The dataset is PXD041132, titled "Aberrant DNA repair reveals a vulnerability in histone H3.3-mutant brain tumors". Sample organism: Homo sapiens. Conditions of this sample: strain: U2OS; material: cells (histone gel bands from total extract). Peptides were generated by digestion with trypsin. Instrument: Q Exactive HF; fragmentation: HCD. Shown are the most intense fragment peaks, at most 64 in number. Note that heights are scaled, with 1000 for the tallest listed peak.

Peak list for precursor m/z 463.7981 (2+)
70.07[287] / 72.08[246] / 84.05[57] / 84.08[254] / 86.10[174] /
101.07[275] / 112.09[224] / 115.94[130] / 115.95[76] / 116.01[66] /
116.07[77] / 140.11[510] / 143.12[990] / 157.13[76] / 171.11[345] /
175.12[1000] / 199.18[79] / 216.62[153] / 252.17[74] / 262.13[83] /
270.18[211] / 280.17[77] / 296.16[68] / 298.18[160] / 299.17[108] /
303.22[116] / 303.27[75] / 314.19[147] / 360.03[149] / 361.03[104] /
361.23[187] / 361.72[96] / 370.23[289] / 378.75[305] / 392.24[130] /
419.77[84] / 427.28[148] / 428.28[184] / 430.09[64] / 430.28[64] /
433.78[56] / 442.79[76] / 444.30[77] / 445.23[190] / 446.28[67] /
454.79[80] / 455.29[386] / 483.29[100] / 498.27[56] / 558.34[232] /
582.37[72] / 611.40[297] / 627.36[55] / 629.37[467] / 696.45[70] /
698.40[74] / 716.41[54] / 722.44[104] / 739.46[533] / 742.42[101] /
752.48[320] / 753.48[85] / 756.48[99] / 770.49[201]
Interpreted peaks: 72.08 Imm-V; 84.05 Imm-Q-NH3; 86.10 Imm-L/I; 101.07 Imm-Q; 112.09 Imm-R-NH3; 143.12 a2; 171.11 b2; 175.12 y1; 299.17 b3; 314.19 y2-NH3; 370.23 y5-NH3++; 378.75 y5++; 419.77 y6-NH3++; 427.28 y3-NH3; 428.28 y6++; 444.30 y3; 455.29 parent-NH3++; 483.29 b4; 582.37 int. QK(prop)LR; 611.40 y4-NH3; 739.46 y5-NH3; 752.48 b6; 756.48 y5
Candidate: AVQK(prop)LRR
How sure: fairly confident
Formula: C40H75N15O10 | Calculated monoisotopic mass: 925.5821 Da | Matched intensity: 55% | Backbone bonds with an ion: 5 of 6 | Source protein: Endoplasmic reticulum chaperone BiP (HSPA5, P11021) | Residues: 284-290 | Protein's organism: Homo sapiens | Order not shown by the fragments: L5-R6